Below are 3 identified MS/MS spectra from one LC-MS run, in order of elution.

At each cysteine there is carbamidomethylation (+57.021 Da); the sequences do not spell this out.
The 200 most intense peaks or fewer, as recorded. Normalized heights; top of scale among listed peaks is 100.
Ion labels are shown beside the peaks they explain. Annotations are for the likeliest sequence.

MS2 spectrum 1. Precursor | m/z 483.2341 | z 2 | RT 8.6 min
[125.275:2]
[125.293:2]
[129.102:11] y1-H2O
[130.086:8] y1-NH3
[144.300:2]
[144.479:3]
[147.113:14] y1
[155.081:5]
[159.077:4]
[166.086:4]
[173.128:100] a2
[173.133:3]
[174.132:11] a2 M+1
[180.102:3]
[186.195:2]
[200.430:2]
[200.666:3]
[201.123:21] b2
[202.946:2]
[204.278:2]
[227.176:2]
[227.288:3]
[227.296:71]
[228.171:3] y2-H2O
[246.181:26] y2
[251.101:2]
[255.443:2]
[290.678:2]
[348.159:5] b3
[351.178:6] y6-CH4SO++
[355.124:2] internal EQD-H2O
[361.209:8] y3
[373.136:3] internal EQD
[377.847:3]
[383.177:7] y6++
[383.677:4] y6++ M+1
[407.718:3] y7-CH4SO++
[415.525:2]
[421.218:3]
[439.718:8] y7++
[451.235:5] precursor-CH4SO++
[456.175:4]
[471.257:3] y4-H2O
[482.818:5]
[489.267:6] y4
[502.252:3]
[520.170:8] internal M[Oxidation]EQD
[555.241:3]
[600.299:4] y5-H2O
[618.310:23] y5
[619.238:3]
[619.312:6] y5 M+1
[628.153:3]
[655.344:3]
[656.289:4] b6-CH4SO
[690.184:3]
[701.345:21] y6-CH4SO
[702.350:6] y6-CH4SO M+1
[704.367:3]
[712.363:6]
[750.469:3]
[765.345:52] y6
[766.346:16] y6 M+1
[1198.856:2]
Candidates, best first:
#1 SLM[Oxidation]EQDVK - 0.99
Formula: C39H68N10O16S; Theoretical neutral mass: 964.4535 Da; Bonds covered: 7 of 7; Protein match: Fermitin family homolog 2 (FERMT2, Q96AC1)

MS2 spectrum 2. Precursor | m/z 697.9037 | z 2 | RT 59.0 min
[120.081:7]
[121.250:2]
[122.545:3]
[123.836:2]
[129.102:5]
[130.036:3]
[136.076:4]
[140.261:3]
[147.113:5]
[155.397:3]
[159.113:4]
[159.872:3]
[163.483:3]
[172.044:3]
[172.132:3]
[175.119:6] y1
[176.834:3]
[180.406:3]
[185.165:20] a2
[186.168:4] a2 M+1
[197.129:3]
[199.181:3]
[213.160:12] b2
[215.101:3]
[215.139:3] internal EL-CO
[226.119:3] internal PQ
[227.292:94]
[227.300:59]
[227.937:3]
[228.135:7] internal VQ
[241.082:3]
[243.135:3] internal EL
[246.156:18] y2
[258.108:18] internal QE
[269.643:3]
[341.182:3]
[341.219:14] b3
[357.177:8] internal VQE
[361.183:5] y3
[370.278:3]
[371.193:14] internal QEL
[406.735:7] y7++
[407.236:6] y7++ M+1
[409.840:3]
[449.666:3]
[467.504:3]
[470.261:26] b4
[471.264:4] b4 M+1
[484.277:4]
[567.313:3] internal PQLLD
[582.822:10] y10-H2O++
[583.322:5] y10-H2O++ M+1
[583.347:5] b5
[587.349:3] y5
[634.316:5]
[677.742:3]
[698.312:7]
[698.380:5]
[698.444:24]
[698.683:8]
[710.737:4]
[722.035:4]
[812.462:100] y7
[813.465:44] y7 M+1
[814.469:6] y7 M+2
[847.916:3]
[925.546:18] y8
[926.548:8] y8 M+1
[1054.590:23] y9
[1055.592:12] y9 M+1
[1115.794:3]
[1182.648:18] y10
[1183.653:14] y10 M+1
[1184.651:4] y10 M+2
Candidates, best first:
#1 IVQELPQLLDAR - 0.99
Formula: C62H107N17O19; Theoretical neutral mass: 1393.7929 Da; Bonds covered: 8 of 11; Protein match: Neutral cholesterol ester hydrolase 1 (NCEH1, Q6PIU2)

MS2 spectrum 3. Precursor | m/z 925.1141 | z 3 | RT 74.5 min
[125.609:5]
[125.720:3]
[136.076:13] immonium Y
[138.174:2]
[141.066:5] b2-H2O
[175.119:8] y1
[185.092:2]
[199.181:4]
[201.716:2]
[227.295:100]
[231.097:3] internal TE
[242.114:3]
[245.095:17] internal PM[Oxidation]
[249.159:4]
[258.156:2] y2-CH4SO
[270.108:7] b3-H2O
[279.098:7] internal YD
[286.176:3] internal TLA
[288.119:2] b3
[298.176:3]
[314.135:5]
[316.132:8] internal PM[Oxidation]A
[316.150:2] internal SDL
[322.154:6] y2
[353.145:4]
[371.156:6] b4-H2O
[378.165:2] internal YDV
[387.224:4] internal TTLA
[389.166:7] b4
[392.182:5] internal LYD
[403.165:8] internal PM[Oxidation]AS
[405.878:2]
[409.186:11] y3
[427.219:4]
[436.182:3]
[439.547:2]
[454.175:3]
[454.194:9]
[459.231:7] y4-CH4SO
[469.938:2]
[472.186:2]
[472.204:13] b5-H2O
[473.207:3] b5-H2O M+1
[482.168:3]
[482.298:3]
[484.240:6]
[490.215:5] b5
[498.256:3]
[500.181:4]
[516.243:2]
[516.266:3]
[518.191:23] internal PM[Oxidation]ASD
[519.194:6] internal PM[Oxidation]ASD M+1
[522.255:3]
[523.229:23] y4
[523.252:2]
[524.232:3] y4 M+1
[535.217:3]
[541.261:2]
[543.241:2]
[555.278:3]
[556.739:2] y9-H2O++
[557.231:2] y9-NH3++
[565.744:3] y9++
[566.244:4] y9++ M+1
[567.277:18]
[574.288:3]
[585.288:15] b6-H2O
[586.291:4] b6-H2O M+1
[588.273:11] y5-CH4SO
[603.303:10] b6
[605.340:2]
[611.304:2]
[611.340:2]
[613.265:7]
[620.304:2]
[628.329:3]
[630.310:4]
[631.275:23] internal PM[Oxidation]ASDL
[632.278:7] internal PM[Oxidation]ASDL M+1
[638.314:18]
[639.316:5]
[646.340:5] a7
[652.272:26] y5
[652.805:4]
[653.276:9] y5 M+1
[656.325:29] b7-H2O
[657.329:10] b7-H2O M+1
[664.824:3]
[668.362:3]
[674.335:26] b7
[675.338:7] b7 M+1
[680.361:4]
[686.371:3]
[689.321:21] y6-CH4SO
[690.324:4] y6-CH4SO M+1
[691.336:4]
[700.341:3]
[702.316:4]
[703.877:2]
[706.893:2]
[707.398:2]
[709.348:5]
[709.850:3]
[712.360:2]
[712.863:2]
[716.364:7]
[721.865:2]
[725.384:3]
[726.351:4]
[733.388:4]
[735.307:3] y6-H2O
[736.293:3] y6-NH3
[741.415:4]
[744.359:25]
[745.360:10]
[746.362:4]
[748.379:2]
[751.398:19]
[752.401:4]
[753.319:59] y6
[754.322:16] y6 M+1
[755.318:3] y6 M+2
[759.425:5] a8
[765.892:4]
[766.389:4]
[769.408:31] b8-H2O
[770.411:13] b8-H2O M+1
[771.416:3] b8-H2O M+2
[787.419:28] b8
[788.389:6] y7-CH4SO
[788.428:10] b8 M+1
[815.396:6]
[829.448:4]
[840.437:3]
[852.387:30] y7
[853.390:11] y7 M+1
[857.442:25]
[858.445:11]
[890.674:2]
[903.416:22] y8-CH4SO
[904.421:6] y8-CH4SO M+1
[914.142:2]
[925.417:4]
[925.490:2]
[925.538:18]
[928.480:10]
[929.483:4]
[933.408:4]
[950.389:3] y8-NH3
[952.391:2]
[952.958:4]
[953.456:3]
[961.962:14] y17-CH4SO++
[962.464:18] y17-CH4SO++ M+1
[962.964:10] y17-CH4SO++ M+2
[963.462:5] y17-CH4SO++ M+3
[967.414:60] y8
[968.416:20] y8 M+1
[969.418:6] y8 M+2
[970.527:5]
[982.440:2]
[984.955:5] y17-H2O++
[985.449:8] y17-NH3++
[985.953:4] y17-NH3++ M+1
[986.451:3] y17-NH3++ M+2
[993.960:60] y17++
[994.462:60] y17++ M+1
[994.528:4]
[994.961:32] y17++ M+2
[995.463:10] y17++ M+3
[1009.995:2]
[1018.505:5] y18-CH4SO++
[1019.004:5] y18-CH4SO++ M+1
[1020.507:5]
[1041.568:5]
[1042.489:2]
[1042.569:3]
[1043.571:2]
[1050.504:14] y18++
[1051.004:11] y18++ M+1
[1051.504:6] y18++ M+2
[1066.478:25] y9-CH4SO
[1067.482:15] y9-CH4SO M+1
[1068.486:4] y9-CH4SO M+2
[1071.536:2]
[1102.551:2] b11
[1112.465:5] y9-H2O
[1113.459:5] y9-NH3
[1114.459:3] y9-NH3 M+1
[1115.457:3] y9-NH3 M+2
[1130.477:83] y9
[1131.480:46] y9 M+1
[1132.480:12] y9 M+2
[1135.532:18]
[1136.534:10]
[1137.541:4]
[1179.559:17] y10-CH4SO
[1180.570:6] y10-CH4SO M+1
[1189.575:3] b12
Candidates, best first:
#1 GTETTLALPM[Oxidation]ASDLLLYDVTENSM[Oxidation]R - 0.99
Formula: C117H193N29O44S2; Theoretical neutral mass: 2772.3198 Da; Bonds covered: 17 of 24; Protein match: Collagen alpha-1(XIV) chain (COL14A1, Q05707)

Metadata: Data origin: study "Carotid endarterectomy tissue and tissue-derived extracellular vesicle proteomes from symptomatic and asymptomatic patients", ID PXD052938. The analysed material came from Homo sapiens. Cleavage enzyme: trypsin. Instrument: Orbitrap Exploris 480; fragmentation: HCD.